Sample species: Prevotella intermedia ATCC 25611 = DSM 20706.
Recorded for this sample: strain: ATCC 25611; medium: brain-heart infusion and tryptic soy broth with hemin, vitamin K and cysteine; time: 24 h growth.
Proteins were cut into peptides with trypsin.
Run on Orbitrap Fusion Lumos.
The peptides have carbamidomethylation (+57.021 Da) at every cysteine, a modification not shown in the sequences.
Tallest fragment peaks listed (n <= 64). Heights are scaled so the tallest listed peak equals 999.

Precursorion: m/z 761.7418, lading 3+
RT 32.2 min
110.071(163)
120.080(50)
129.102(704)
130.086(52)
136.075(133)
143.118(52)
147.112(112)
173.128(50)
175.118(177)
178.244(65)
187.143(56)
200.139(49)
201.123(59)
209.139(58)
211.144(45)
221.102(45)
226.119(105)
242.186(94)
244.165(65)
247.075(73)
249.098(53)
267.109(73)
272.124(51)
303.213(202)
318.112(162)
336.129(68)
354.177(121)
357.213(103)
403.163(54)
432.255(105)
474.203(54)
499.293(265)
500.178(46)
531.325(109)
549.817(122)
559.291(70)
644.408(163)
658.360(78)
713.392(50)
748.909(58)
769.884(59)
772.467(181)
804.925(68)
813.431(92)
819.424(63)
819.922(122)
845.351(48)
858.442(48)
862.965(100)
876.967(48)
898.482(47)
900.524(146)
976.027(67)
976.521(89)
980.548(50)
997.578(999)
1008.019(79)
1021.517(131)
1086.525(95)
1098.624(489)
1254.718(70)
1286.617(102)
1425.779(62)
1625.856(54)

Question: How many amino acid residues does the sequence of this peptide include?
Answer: Length: 21 residues.

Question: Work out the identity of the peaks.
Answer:
y1	175.118
y2	303.213
y3	432.255
y4	531.325
y5	644.408
y6	772.467
y7	900.524
y8	997.578
y8(2+)	499.293
y9	1098.624
y9(2+)	549.817
y11	1254.718
y13	1425.779
y13(2+)	713.392
y14(2+)	748.909
y15	1625.856
y15(2+)	813.431
y16(2+)	862.965
y17(2+)	898.482
y19(2+)	1021.517
b2	242.186
b3	357.213
b5	559.291
b6	658.360
b8	858.442
b11	1086.525
y8-NH3	980.548
y15-NH3(2+)	804.925
int VT-CO	173.128
int VT	201.123
int PQ	226.119
int DM	247.075
int DMA	318.112
int PQQ	354.177

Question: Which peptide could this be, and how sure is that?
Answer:
1. LKDMAVEAGNGVTPQQLVEKR 99%

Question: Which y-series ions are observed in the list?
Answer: y1, y2, y3, y4, y5, y6, y7, y8, y9, y11, y13, y14, y15, y16, y17 and y19.